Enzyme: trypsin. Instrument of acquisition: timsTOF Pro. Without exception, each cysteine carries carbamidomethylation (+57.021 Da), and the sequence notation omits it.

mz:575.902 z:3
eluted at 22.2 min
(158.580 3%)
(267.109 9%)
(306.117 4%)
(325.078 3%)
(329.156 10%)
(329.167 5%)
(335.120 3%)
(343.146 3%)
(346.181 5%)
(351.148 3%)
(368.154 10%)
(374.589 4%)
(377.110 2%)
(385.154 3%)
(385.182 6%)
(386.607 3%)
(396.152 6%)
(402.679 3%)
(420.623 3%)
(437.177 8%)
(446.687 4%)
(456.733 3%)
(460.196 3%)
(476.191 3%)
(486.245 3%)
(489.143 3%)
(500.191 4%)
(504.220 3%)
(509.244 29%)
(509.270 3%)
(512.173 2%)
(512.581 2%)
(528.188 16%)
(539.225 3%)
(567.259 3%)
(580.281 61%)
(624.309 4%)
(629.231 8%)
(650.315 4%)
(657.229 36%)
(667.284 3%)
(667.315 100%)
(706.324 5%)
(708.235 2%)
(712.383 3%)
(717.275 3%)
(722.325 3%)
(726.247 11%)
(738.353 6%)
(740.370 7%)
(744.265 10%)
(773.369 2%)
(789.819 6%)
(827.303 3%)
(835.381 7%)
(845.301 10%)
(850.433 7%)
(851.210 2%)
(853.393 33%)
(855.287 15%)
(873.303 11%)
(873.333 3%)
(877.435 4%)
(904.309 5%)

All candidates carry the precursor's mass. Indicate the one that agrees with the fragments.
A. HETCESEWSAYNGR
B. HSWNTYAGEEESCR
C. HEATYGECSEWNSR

Answer: A
Matched b and y fragment ions: 11 for A, 0 for B and 1 for C.

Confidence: near certain, 99%
Annotated peaks: y3 346.181 | y4 509.244 | y5 580.281 | y6 667.315 | y7 853.393 | b2 267.109 | b3 368.154 | b4 528.188 | b5 657.229 | b6 744.265 | b7 873.303 | y3-NH3 329.156 | y7-H2O 835.381 | b6-H2O 726.247 | b7-H2O 855.287 | a4 500.191 | a5 629.231 | internal-CES 377.110